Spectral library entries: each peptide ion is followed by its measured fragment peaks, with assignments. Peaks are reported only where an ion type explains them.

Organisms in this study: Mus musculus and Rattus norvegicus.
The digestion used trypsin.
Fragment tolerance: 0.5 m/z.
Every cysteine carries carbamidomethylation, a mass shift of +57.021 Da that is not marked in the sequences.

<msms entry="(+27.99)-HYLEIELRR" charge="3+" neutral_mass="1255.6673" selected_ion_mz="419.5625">
<mass_to_charge>135.99 166.01 175.07 222.67 301.13 311.11 329.11 343.78 444.31 464.88 546.41 553.23 554.24</mass_to_charge>
<rel_int>2 10 9 36 5 7 9 44 3 83 100 9 4</rel_int>
<ion>"imm. Y" "b1" "y1" "y3++" "a2" "b2-H2O" "b2" "y5++" "y3" "y7++" "y8++" "b4-H2O" "b4-H2O isotope"</ion>
</msms>
How sure: high